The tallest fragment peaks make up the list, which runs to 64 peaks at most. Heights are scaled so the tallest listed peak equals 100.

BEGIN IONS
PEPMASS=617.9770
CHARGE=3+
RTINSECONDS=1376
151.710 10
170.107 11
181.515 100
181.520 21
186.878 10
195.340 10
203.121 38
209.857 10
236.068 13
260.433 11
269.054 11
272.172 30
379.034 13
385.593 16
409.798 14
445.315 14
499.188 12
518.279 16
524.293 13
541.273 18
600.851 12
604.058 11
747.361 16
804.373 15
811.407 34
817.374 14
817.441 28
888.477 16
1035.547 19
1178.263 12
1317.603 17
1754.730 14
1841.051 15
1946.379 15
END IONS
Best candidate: MVKEAEEFAEQDKAVK
Confidence in the match: fairly high, 90%
Modifications: none | Formula: C80H130N20O28S | Bond coverage: 6 of 15 | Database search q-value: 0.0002
What each peak is: y4 at 445.315, y7 at 817.441, y8 at 888.477, y9 at 1035.547, y9²⁺ at 518.279, y13²⁺ at 747.361, y14²⁺ at 811.407, y14³⁺ at 541.273, b7 at 817.374, a2 at 203.121

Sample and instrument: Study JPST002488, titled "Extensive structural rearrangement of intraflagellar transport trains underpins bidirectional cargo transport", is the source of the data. Sample source (organism): Chlamydomonas reinhardtii. Sample conditions: strain: CC-4422 (dhc1b-3, mt+); genotype: dhc1b-3 temperature-sensitive dynein-2 heavy chain mutant; material: cilia; treatment: 34 °C for 10 hours, in situ DSSO cross-linking; medium: Tris-acetate-phosphate (TAP); extract: DSSO cross-linked peptides, size exclusion chromatography fraction; fraction: SEC C4. The proteins were cleaved with trypsin. MS/MS acquired on Orbitrap Eclipse.